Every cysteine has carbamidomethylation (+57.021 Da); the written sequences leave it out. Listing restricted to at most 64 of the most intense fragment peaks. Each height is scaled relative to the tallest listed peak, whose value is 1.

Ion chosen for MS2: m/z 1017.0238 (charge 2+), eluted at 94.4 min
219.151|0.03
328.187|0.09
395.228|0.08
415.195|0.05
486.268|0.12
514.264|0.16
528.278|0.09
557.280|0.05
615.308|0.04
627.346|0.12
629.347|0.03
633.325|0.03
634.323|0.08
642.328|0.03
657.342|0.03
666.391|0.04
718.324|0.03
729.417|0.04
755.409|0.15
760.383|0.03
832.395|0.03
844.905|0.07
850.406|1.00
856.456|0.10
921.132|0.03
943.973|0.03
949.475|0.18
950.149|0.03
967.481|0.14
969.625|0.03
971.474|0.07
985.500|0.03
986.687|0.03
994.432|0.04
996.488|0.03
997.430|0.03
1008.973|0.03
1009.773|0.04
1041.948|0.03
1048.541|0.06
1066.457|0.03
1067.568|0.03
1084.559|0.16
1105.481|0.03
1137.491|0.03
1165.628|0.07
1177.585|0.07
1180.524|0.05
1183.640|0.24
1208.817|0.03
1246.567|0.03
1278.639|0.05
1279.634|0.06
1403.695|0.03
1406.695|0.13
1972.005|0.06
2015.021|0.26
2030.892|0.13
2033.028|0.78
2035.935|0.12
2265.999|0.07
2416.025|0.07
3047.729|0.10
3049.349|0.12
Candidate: VIDWLQTEVVPDGWFTK
How sure: 99%
Molecular formula: C97H141N21O27
Calculated mass: 2032.0306 Da
Precursor error: +1.2 ppm
Share of listed intensity explained: 66%
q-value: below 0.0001
Measured neutral mass: 2032.033 Da
Stretches of unproven order: I2-D3, P11-W14, F15-K17
Labelled peaks:
219.151|0.03 (?)
328.187|0.09 (b3)
395.228|0.08 (y3)
415.195|0.05 (int IDW)
486.268|0.12 (a4)
514.264|0.16 (b4)
528.278|0.09 (int IDWL)
557.280|0.05 (?)
615.308|0.04 (?)
627.346|0.12 (b5)
629.347|0.03 (?)
633.325|0.03 (?)
634.323|0.08 (?)
642.328|0.03 (?)
657.342|0.03 (?)
666.391|0.04 (?)
718.324|0.03 (?)
729.417|0.04 (?)
755.409|0.15 (b6)
760.383|0.03 (y13^2)
832.395|0.03 (y7-H2O)
844.905|0.07 (y14-NH3^2)
850.406|1.00 (y7)
856.456|0.10 (b7)
921.132|0.03 (?)
943.973|0.03 (?)
949.475|0.18 (y8)
950.149|0.03 (?)
967.481|0.14 (y16^2)
969.625|0.03 (?)
971.474|0.07 (?)
985.500|0.03 (b8)
986.687|0.03 (?)
994.432|0.04 (?)
996.488|0.03 (?)
997.430|0.03 (?)
1008.973|0.03 (?)
1009.773|0.04 (?)
1041.948|0.03 (?)
1048.541|0.06 (y9)
1066.457|0.03 (?)
1067.568|0.03 (?)
1084.559|0.16 (b9)
1105.481|0.03 (?)
1137.491|0.03 (?)
1165.628|0.07 (b10-H2O)
1177.585|0.07 (y10)
1180.524|0.05 (?)
1183.640|0.24 (b10)
1208.817|0.03 (?)
1246.567|0.03 (?)
1278.639|0.05 (y11)
1279.634|0.06 (y11 isotope)
1403.695|0.03 (?)
1406.695|0.13 (y12)
1972.005|0.06 (?)
2015.021|0.26 (?)
2030.892|0.13 (?)
2033.028|0.78 (p)
2035.935|0.12 (?)
2265.999|0.07 (?)
2416.025|0.07 (?)
3047.729|0.10 (?)
3049.349|0.12 (?)

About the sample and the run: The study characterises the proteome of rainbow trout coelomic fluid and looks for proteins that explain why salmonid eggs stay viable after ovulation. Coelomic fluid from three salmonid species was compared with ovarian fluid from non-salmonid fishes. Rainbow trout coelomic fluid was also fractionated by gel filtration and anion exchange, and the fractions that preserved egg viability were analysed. Enzyme: trypsin. Which instrument? timsTOF Pro.